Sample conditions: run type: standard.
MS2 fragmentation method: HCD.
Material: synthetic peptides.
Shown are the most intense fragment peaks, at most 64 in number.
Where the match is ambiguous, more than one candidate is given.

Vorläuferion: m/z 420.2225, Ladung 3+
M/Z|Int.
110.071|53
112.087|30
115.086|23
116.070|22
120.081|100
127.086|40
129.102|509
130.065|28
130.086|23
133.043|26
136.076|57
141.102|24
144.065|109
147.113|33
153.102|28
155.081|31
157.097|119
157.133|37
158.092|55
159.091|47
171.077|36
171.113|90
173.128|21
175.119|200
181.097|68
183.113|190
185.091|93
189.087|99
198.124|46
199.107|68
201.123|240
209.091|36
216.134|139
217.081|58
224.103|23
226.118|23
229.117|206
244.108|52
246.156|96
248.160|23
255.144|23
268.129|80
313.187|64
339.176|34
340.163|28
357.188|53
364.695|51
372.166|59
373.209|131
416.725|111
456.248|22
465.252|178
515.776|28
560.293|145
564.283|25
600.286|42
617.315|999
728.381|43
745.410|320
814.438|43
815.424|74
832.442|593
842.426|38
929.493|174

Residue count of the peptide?
Residue count: 11.

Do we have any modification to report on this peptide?
No modifications to list.

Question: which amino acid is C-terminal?
It is arginine (R).

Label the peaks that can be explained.
175.119: y(1) +R, 246.156: y(2) +A, 560.293: y(4) +WQ, 617.315: y(5) +G, 745.410: y(6) +K, 373.209: y(6)^2, 832.442: y(7) +S, 416.725: y(7)^2, 929.493: y(8) +P, 465.252: y(8)^2, 515.776: y(9)^2 +T, 229.117: b(2) +LD, 158.092: y(1)-17, 357.188: y(3)-17, 600.286: y(5)-17, 728.381: y(6)-17, 364.695: y(6)-17^2, 814.438: y(7)-18, 456.248: y(8)-18^2, 564.283: y(10)-18^2, 201.123: a(2), 157.097: int PS-28, 171.113: int TP-28, 181.097: int TP-18, 185.091: int PS, 189.087: int DT-28, 198.124: int SK-18, 199.107: int TP, 216.134: int SK, 217.081: int DT, 244.108: int GW, 313.187: int PSK, 372.166: int GWQ, 112.087: immonium R-17, 159.091: immonium W

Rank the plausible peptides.
LDTPSKGWQAR (prob. 99%)

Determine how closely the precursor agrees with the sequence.
Calculated m/z: 420.2228; error: -0.7 ppm.

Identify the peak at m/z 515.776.
The signal at m/z 515.776 is annotated y(9)^2: the last 9 residues (TPSKGWQAR), charge 2+.